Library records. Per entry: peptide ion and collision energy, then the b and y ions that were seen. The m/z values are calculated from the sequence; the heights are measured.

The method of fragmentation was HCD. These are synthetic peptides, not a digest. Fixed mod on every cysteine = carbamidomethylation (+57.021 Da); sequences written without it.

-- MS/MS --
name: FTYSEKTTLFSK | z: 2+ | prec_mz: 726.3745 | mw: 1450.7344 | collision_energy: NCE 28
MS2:
- 147.113|230 y1
- 234.145|590 y2
- 249.123|450 b2
- 381.213|300 y3
- 412.187|40 b3
- 412.747|10 y7++
- 477.269|30 y8++
- 494.297|80 y4
- 499.219|60 b4
- 520.785|180 y9++
- 595.345|110 y5
- 602.316|1000 y10++
- 628.261|40 b5
- 652.840|620 y11++
- 696.393|270 y6
- 756.356|50 b6
- 824.488|260 y7
- 857.404|60 b7
- 953.530|230 y8
- 958.452|60 b8
- 1040.562|530 y9
- 1071.536|120 b9
- 1203.626|480 y10
- 1218.604|90 b10
- 1304.673|50 y11

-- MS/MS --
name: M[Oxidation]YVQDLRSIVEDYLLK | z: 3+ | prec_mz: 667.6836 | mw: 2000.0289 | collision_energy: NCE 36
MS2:
- 147.113|910 y1
- 260.197|1000 y2
- 311.106|550 b2
- 373.281|170 y3
- 410.174|520 b3
- 536.344|370 y4
- 651.371|50 y5
- 674.895|860 y11++
- 732.409|130 y12++
- 780.414|170 y6
- 796.438|400 y13++
- 845.972|530 y14++
- 879.482|170 y7
- 927.504|200 y15++
- 1079.598|100 y9
- 1465.699|40 b12

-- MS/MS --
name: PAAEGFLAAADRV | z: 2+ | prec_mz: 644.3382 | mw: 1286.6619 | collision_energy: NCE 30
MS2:
- 118.086|50 y1
- 169.097|810 b2
- 240.134|700 b3
- 274.187|200 y2
- 369.177|560 b4
- 389.214|80 y3
- 426.198|110 b5
- 460.251|200 y4
- 524.775|30 y10++
- 531.289|440 y5
- 573.267|250 b6
- 585.799|80 b12++
- 602.326|800 y6
- 686.351|150 b7
- 715.410|700 y7
- 757.388|80 b8
- 828.425|50 b9
- 862.478|350 y8
- 899.462|20 b10
- 919.500|1000 y9
- 1014.489|40 b11
- 1048.542|520 y10
- 1119.579|910 y11
- 1190.616|440 y12

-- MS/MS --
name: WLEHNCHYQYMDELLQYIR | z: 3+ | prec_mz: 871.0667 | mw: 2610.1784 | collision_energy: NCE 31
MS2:
- 175.119|430 y1
- 288.203|110 y2
- 300.171|250 b2
- 429.213|60 b3
- 451.266|360 y3
- 489.206|430 b7++
- 566.272|60 b4
- 570.738|490 b8++
- 579.325|530 y4
- 634.767|1000 b9++
- 692.409|720 y5
- 716.299|390 b10++
- 805.493|500 y6
- 839.332|300 b12++
- 840.346|290 b6
- 903.854|280 b13++
- 934.536|700 y7
- 960.396|270 b14++
- 977.405|420 b7
- 1023.464|100 y15++
- 1049.563|900 y8
- 1091.994|370 y16++
- 1140.468|100 b8
- 1156.515|300 y17++
- 1180.603|900 y9
- 1213.057|90 y18++
- 1343.666|900 y10
- 1471.725|250 y11
- 1634.788|90 y12

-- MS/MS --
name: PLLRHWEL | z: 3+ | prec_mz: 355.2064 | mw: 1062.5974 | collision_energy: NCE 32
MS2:
- 132.102|700 y1
- 211.144|300 b2
- 309.198|530 b5++
- 324.228|50 b3
- 402.237|110 b6++
- 427.238|50 y6++
- 466.759|50 b7++
- 480.329|1000 b4
- 617.388|940 b5
- 740.384|120 y5
- 803.468|140 b6
- 853.468|100 y6

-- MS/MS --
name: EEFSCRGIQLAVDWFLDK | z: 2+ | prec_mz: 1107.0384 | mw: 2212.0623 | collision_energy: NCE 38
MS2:
- 147.113|250 y1
- 259.092|90 b2
- 262.140|410 y2
- 375.224|290 y3
- 522.292|180 y4
- 554.248|120 b9++
- 610.790|90 b10++
- 646.309|40 b11++
- 708.372|90 y5
- 809.325|80 b6
- 823.398|70 y6
- 846.396|40 b14++
- 979.430|120 b8
- 993.504|50 y8
- 1106.588|160 y9
- 1107.489|200 b9
- 1220.573|90 b10
- 1291.610|180 b11
- 1390.678|100 b12
- 1505.705|1000 b13
- 1691.785|60 b14

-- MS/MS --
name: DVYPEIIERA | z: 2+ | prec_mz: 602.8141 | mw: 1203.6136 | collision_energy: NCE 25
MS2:
- 215.103|250 b2
- 246.156|10 y2
- 375.199|20 y3
- 378.166|130 b3
- 414.235|810 y7++
- 488.283|80 y4
- 495.766|700 y8++
- 601.367|80 y5
- 730.409|70 y6
- 827.462|1000 y7
- 990.525|170 y8

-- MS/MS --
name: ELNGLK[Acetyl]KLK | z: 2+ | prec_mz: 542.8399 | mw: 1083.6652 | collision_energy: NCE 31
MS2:
- 147.113|420 y1
- 243.134|210 b2
- 260.197|200 y2
- 357.177|20 b3
- 364.755|140 y6++
- 388.292|210 y3
- 414.198|20 b4
- 421.777|540 y7++
- 478.319|260 y8++
- 558.397|390 y4
- 671.481|130 y5
- 728.503|640 y6
- 842.546|1000 y7
- 938.567|100 b8

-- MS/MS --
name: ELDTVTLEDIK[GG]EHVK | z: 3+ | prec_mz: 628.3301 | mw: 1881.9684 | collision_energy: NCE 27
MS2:
- 147.113|60 y1
- 243.134|80 b2
- 246.181|40 y2
- 358.161|30 b3
- 377.714|10 y5++
- 383.240|40 y3
- 434.256|20 y6++
- 459.209|40 b4
- 491.769|30 y7++
- 512.283|110 y4
- 556.291|120 y8++
- 558.277|20 b5
- 612.833|210 y9++
- 659.325|20 b6
- 663.357|1000 y10++
- 712.891|410 y11++
- 754.421|160 y5
- 763.415|230 y12++
- 820.928|480 y13++
- 867.505|60 y6
- 877.470|30 y14++
- 982.532|120 y7
- 1111.574|160 y8
- 1224.658|40 y9
- 1325.706|50 y10

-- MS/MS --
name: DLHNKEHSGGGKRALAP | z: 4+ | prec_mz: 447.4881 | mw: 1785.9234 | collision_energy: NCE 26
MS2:
- 116.071|440 y1
- 187.108|30 y2
- 366.177|40 b3
- 437.712|60 b7++
- 457.264|30 y10++
- 474.592|40 y14+++
- 481.228|30 b8++
- 520.278|160 y15+++
- 525.794|20 y11++
- 534.282|110 b15+++
- 557.973|1000 y16+++

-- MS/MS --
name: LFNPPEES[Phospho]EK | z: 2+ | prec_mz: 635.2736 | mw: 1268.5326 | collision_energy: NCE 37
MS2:
- 147.113|450 y1
- 261.160|1000 b2
- 448.176|170 y7++
- 895.344|570 y7

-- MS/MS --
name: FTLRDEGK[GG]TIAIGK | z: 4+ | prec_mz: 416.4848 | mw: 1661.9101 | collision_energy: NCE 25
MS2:
- 147.113|140 y1
- 194.631|50 y4++
- 204.134|740 y2
- 249.123|270 b2
- 317.218|420 y3
- 344.201|440 y9+++
- 388.255|1000 y4
- 422.766|50 y7++
- 472.272|200 y12+++
- 501.340|260 y5
- 505.954|220 y13+++
- 581.796|90 b9++
- 602.387|390 y6
- 633.336|50 b5
- 651.362|70 y11++
- 673.857|40 b11++
- 762.378|40 b6
- 819.400|50 b7

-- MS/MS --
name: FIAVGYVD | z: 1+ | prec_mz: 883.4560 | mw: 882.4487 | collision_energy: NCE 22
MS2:
- 134.045|30 y1
- 233.113|80 y2
- 261.160|40 b2
- 332.197|200 b3
- 431.265|400 b4
- 453.198|100 y4
- 488.287|170 b5
- 552.266|630 y5
- 623.304|350 y6
- 651.350|1000 b6
- 750.419|930 b7

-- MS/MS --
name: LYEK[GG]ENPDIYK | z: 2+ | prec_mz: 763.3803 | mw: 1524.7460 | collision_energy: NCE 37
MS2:
- 147.113|510 y1
- 277.155|350 b2
- 310.176|930 y2
- 406.197|60 b3
- 423.260|270 y3
- 538.287|110 y4
- 560.785|30 y8++
- 635.340|1000 y5
- 648.335|50 b4
- 706.838|20 y10++
- 749.383|430 y6
- 777.378|80 b5
- 878.425|470 y7
- 891.421|50 b6
- 1103.500|70 b8
- 1120.563|190 y8
- 1216.584|30 b9
- 1249.606|190 y9